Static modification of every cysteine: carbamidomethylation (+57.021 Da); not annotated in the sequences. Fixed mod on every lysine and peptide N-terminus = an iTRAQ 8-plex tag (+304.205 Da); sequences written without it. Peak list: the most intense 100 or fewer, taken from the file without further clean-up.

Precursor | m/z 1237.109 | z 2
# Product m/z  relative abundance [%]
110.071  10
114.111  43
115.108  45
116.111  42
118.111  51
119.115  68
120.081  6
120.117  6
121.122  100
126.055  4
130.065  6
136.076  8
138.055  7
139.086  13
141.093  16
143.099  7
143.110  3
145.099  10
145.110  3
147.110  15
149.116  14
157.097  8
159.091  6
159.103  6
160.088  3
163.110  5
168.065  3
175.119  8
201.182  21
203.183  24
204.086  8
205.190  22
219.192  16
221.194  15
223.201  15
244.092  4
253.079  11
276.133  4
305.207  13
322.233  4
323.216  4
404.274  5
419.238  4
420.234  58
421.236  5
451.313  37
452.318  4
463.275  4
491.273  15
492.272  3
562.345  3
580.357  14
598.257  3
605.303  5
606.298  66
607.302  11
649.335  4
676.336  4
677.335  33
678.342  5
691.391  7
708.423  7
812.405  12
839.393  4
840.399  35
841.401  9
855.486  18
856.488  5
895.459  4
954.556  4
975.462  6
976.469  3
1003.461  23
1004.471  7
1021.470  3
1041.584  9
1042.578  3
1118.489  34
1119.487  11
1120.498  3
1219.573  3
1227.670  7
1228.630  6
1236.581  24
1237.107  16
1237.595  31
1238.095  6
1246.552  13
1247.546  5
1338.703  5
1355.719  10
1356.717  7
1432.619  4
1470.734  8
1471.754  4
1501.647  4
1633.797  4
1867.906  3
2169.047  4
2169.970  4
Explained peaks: {"114.111": "reporter ion", "115.108": "reporter ion", "116.111": "reporter ion", "118.111": "reporter ion", "119.115": "reporter ion", "120.117": "reporter ion", "121.122": "reporter ion", "136.076": "imm(Y)", "159.091": "imm(W)", "244.092": "internal N[+0.9840]Q", "276.133": "internal FQ", "420.234": "b1+", "421.236": "b1+ iso1", "451.313": "y1+", "452.318": "y1+ iso1", "463.275": "a2+", "491.273": "b2+", "492.272": "b2+ iso1", "562.345": "y2-H2O+", "580.357": "y2+", "606.298": "b3+", "607.302": "b3+ iso1", "677.335": "b4+", "678.342": "b4+ iso1", "691.391": "y3-NH3+", "708.423": "y3+", "812.405": "a5+", "840.399": "b5+", "841.401": "b5+ iso1", "855.486": "y4+", "856.488": "y4+ iso1", "954.556": "y5+", "975.462": "a6+", "976.469": "a6+ iso1", "1003.461": "b6+", "1004.471": "b6+ iso1", "1041.584": "y6+", "1042.578": "y6+ iso1", "1118.489": "b7+", "1119.487": "b7+ iso1", "1120.498": "b7+ iso2", "1227.670": "y7+", "1237.107": "precursor++", "1246.552": "b8+", "1247.546": "b8+ iso1", "1338.703": "y8-NH3+", "1355.719": "y8+", "1356.717": "y8+ iso1", "1432.619": "b9+", "1470.734": "y9+", "1501.647": "b10-H2O+", "1633.797": "y10+", "1867.906": "y12+"}
Possible sequences:
- DADAYYN[+0.9840]QWSVFQEK 99%
Matched intensity: 69% | Bonds covered: 14 of 14 | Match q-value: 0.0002 | Residues whose order the peaks leave open: none

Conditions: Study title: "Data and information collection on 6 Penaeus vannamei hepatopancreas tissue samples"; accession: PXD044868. This one is from Penaeus vannamei. Digestion was done with trypsin. The instrument used was Q Exactive HF.